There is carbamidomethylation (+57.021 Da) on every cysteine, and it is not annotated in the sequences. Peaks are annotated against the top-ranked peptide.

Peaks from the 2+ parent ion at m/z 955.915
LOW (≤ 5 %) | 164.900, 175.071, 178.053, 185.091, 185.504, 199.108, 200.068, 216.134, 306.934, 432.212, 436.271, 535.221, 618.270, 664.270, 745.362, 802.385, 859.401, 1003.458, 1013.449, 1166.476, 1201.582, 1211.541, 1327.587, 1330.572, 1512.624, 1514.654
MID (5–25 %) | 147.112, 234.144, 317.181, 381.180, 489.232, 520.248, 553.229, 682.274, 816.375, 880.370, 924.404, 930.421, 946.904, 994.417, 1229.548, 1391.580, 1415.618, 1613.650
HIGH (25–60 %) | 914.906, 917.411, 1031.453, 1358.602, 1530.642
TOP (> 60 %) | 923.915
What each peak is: y1 at 147.112; y2 at 234.144; y3 at 381.180; y5 at 553.229; y6 at 682.274; y8 at 880.370; y9 at 994.417; y11 at 1166.476; y13 at 1391.580; b4 at 520.248; b6 at 745.362; b7 at 802.385; b8 at 917.411; b9 at 1031.453; b11 at 1229.548; b12 at 1358.602; b13 at 1415.618; b14 at 1530.642; y2-H2O at 216.134; y3-CH4SO at 317.181; y4-CH4SO at 432.212; y5-CH4SO at 489.232; y5-H2O at 535.221; y6-CH4SO at 618.270; y6-H2O at 664.270; y8-CH4SO at 816.375; y9-CH4SO at 930.421; b9-H2O at 1013.449; b11-H2O at 1211.541; b14-H2O at 1512.624; a9 at 1003.458; parent-CH4SO^2+ at 923.915; parent-H2O^2+ at 946.904; internal-PT at 199.108
First choice: EFSRPQGDNPTEGDM[+15.9949]SK 99%
Modifications: oxidation on M15 | Elemental formula: C77H119N23O32S | Backbone bonds with an ion: 11 of 16 | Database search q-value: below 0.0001 | Source protein: Uncharacterized protein (SMACR_03887, A0A8S8ZSC4) | Observed mass: 1909.815 Da

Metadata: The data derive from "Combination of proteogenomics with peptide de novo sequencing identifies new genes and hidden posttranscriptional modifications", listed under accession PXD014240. Material from Sordaria macrospora was analysed. Sample details: strain: R19027 (wild type); genotype: wild type; genome: PRJNA391581; material: mycelium; time: 7 days; medium: BMM liquid medium; method: trypsin digestion, pH 8. Digestion was done with trypsin.